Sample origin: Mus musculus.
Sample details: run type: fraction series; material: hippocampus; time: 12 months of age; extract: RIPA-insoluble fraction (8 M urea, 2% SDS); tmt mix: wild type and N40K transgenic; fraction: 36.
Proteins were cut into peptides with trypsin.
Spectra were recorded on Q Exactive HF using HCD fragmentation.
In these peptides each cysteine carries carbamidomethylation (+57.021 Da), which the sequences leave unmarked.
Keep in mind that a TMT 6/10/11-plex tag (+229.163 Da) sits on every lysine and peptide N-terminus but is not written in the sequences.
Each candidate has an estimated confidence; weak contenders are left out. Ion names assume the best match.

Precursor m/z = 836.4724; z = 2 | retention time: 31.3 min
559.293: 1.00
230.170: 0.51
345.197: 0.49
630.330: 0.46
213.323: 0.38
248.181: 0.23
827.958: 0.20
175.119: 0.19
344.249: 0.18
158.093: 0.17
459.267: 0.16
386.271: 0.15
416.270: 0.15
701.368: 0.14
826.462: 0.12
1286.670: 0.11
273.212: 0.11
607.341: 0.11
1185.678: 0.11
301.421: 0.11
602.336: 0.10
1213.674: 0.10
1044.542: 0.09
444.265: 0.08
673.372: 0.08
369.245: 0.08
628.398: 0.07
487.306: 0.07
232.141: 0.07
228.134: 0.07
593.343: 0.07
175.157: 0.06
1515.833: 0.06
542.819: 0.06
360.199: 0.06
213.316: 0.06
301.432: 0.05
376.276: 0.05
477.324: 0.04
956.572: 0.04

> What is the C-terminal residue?
Arginine, symbol R.

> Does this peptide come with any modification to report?
No modification to report.

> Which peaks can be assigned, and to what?
158.093 → y1-NH3
175.119 → y1
230.170 → tag ion
232.141 → y2
360.199 → y3
386.271 → b1
459.267 → y4
542.819 → b7++
607.341 → b8++
628.398 → b3
826.462 → b5-NH3
827.958 → precursor-NH3++
956.572 → b6
1044.542 → y9
1185.678 → a8
1213.674 → b8
1286.670 → y11

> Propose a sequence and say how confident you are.
RLESQLQEVQGR
Estimated confidence: 99%